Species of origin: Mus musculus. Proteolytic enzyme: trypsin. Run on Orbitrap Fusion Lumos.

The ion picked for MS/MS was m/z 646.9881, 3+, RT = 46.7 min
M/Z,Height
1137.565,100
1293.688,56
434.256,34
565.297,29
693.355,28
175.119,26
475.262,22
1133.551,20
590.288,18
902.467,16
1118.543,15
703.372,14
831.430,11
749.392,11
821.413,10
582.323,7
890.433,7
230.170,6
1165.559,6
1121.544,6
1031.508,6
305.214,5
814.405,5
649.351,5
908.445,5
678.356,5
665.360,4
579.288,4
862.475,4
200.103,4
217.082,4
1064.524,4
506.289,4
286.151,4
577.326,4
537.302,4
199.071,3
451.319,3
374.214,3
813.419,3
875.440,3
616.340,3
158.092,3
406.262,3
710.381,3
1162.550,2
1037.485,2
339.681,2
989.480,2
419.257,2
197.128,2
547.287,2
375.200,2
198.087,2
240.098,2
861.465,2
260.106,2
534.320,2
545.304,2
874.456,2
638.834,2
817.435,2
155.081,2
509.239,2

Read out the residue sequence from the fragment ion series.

At charge 3+, a precursor m/z of 646.9881 gives a neutral mass of 1937.942 Da.

y ions: C-terminus first, starting mass water plus a proton (19.018):
y1 175.119: +156.101 = R
y3 374.214: +199.095 = a gap consistent with A + Q
y4 475.262: +101.048 = T
y5 590.288: +115.026 = D
y6 703.372: +113.084 = L/I
y7 831.430: +128.058 = Q
y8 902.467: +71.037 = A
y9 1031.508: +129.041 = E
y10 1118.543: +87.035 = S
Beyond the last y ion, up to the whole peptide (MH+): 820.41 = residues left unassigned

b-ion series, N-terminus onward, starting at 1.007 (a proton):
b1 434.256: +433.249 = E with the terminal +304.21
b2 565.297: +131.041 = M
b3 693.355: +128.058 = Q
b4 821.413: +128.058 = Q
b5 908.445: +87.032 = S
b6 1037.485: +129.040 = E

Putting the steps together: [TMTpro]-EMQQSEAQLDT(199.095 Da)R. This is not a full sequence. I and L are not distinguished.

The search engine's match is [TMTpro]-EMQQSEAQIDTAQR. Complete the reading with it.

199.095: AQ, 199.096 by calculation
Whole peptide: calculated 1937.944 Da, measured 1937.942.

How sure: high, 99%
Fragment ions: 175.119 y1 | 374.214 y3 | 475.262 y4 | 590.288 y5 | 703.372 y6 | 831.430 y7 | 902.467 y8 | 1031.508 y9 | 1118.543 y10 | 434.256 b1 | 565.297 b2 | 693.355 b3 | 821.413 b4 | 908.445 b5 | 1037.485 b6 | 158.092 y1-NH3 | 286.151 y2-NH3 | 813.419 y7-H2O | 814.405 y7-NH3 | 547.287 b2-H2O | 890.433 b5-H2O | 406.262 a1 | 537.302 a2 | 665.360 a3 | 199.071 internal SE-H2O | 200.103 internal AQ | 217.082 internal SE | 260.106 internal MQ | 305.214 whole tag
Apparently also in the isolation window: [TMTpro]-NC[Carbamidomethyl]VAIAADR [z=2] - 545.304 y5 | 579.288 b2 | 616.340 y6 | 678.356 b3 | 749.392 b4 | 862.475 b5 | 875.440 y8